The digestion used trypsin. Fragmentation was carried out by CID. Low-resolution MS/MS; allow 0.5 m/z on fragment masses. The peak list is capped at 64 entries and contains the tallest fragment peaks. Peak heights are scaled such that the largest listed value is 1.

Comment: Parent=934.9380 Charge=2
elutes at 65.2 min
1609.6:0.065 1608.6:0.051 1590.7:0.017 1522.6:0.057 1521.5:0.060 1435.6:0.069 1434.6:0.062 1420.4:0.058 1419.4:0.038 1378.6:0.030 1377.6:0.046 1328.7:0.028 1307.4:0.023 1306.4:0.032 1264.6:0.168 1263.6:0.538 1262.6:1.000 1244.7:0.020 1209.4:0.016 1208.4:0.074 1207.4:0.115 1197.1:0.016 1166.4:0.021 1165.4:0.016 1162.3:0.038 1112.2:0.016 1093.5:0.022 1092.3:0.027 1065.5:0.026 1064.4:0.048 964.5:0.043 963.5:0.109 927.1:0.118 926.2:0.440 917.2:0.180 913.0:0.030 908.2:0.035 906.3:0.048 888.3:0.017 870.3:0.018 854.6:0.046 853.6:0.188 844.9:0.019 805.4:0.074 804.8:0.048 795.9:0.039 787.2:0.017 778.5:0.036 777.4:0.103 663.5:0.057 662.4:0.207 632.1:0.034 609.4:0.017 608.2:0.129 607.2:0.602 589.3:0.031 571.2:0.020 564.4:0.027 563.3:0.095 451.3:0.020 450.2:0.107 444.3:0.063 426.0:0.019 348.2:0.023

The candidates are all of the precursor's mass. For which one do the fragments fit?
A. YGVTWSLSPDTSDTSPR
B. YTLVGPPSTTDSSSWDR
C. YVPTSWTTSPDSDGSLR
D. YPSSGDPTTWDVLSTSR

Which one? D, YPSSGDPTTWDVLSTSR. The number of matched b and y ions is 6 for A, 4 for B, 1 for C and 23 for D.

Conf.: 99%
Fragment matches: 450.2: y4, 563.3: y5, 662.4: y6, 777.4: y7, 963.5: y8, 1262.6: y11, 1377.6: y12, 1434.6: y13, 1608.6: y15, 853.6: y16²⁺, 348.2: b3, 607.2: b6, 805.4: b8, 906.3: b9, 1092.3: b10, 1207.4: b11, 1306.4: b12, 1244.7: y11-H2O, 589.3: b6-H2O, 926.2: precursor-H2O²⁺, 451.3: y4 M+1, 564.4: y5 M+1, 608.2: b6 M+1, 663.5: y6 M+1, 778.5: y7 M+1, 964.5: y8 M+1, 1093.5: b10 M+1, 1208.4: b11 M+1, 1263.6: y11 M+1, 1307.4: b12 M+1, 1378.6: y12 M+1, 1435.6: y13 M+1